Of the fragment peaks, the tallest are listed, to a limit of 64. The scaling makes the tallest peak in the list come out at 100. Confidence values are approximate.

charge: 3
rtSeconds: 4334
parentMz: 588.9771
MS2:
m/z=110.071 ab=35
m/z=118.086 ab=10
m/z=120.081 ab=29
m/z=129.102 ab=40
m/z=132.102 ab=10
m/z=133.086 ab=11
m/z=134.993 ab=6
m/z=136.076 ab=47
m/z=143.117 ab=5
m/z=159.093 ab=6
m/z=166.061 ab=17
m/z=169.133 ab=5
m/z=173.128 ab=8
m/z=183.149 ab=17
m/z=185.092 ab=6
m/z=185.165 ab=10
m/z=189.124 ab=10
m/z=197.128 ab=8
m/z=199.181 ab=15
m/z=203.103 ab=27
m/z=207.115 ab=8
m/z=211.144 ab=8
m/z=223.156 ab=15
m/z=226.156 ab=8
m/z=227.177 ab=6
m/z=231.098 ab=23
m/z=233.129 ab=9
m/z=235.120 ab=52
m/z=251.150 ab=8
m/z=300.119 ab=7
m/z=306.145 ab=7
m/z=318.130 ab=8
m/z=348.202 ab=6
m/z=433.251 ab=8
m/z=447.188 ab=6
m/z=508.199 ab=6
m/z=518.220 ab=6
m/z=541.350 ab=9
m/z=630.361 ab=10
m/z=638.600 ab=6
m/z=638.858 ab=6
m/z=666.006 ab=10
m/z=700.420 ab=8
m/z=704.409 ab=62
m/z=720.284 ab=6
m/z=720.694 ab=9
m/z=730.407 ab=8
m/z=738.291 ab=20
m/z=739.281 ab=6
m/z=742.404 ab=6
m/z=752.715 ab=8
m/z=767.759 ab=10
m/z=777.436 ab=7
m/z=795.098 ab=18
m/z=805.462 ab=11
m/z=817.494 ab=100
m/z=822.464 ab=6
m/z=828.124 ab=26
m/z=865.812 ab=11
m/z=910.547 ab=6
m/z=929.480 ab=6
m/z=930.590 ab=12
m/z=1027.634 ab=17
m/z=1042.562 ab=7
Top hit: TESFASDPILYRPVAV (confidence 99%)
Modified residues: none
Formula: C81H125N19O25
Theoretical neutral mass: 1763.9094 Da
Precursor error: +0.0 ppm
Explained intensity: 49%
Backbone bonds with an ion: 8 of 15
Protein's organism: Homo sapiens
Observed mass: 1763.909 Da
Order not fixed by the main ion series: T1-E2, F4-D7, P8-I9, R12-V14
Matched peaks:
ion	m/z
y7	817.494
y6	704.409
imm. Y	136.076
imm. F	120.081
a2	203.103
b2	231.098
b7	738.291
int PI-CO	183.149
y9	1027.634
int IL-CO	199.181
y1	118.086
y2	189.124
y5	541.350
int PV	197.128
b3	318.130
int PI	211.144
b3-H2O	300.119
int SFA	306.145
b4-H2O	447.188
b5-H2O	518.220
b7-H2O	720.284
int IL	227.177
int PV-CO	169.133

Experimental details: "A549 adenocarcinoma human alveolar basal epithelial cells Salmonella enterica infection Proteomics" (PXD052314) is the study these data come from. Species listed for the study: Escherichia coli and Homo sapiens. No protease step here; the peptides were measured undigested. MS/MS on Orbitrap Exploris 480, fragmentation by HCD.